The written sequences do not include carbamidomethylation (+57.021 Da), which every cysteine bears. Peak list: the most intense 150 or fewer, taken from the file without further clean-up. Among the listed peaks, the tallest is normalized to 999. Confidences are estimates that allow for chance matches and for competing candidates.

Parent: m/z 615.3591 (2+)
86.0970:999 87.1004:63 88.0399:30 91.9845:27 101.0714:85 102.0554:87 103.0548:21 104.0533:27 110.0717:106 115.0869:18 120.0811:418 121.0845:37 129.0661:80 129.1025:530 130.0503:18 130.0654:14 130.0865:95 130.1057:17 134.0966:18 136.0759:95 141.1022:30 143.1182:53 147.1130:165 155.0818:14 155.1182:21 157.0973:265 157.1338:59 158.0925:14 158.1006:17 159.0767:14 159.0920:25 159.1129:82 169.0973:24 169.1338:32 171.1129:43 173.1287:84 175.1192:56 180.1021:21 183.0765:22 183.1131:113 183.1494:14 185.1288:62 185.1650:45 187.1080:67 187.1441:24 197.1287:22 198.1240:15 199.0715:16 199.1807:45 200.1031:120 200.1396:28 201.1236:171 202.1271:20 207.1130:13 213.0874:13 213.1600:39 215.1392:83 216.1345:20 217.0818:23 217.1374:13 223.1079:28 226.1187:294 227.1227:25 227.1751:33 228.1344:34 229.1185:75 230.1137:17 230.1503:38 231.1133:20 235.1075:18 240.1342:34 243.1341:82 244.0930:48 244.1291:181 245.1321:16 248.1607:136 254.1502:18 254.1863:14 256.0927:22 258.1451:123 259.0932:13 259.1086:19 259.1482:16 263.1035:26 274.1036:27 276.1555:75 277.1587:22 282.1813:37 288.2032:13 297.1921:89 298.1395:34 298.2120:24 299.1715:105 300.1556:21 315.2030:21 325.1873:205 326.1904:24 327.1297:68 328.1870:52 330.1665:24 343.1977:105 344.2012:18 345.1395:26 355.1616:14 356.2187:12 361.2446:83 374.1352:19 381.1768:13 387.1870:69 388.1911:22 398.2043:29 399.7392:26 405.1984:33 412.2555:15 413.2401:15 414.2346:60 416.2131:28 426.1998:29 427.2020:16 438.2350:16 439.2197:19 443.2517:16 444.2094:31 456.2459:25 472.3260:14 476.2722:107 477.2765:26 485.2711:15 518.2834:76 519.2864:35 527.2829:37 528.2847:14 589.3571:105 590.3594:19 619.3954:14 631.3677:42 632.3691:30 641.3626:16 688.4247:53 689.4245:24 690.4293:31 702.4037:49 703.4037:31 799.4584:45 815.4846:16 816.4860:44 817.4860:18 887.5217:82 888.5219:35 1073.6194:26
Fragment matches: 147.1130 y1, 248.1607 y2, 361.2446 y3, 476.2722 y4, 589.3571 y5, 688.4247 y6, 816.4860 y7, 887.5217 y8, 1073.6194 y10, 157.0973 b1, 244.1291 b2, 343.1977 b3, 414.2346 b4, 641.3626 b6, 130.0865 y1-NH3, 230.1503 y2-H2O, 799.4584 y7-NH3, 399.7392 y7-H2O²⁺, 226.1187 b2-H2O, 325.1873 b3-H2O, 129.1025 a1, 216.1345 a2, 315.2030 a3, 143.1182 internal VA-CO, 159.1129 internal SV-CO, 169.0973 internal SV-H2O, 171.1129 internal VA, 185.1650 internal VI-CO, 187.1080 internal SV, 187.1441 internal IT-CO, 197.1287 internal IT-H2O, 200.1031 internal AQ, 200.1396 internal QV-CO, 201.1236 internal ID-CO, 213.1600 internal VI, 215.1392 internal IT, 228.1344 internal QV, 229.1185 internal ID, 240.1342 internal SVA-H2O, 258.1451 internal SVA, 299.1715 internal VAQ, 328.1870 internal VID, 330.1665 internal DIT, 412.2555 internal AQVI, 443.2517 internal IDIT, 456.2459 internal QVID, 86.0970 immonium L/I, 88.0399 immonium D, 101.0714 immonium Q, 87.1004 immonium L/I isotope, 158.1006 b1 isotope, 202.1271 internal ID-CO isotope, 227.1227 b2-H2O isotope, 245.1321 b2 isotope, 259.1482 internal SVA isotope, 326.1904 b3-H2O isotope, 344.2012 b3 isotope, 477.2765 y4 isotope, 590.3594 y5 isotope, 689.4245 y6 isotope, 817.4860 y7 isotope, 888.5219 y8 isotope
Peptide call: (carb)-LSVAQVIDITK (90%)
PTMs: carbamylation on the N-terminus
Molecular formula: C54H96N14O18
Calculated mass: 1228.7027 Da
Error: +0.8 ppm
Explained intensity: 63%
Backbone bonds with an ion: 10 of 10
Observed mass: 1228.704 Da

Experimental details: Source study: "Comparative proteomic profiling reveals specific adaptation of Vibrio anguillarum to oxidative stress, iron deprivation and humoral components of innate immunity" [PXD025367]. The biological material was derived from Vibrio anguillarum. For digestion, trypsin was used. MS/MS on Q Exactive, fragmentation by HCD.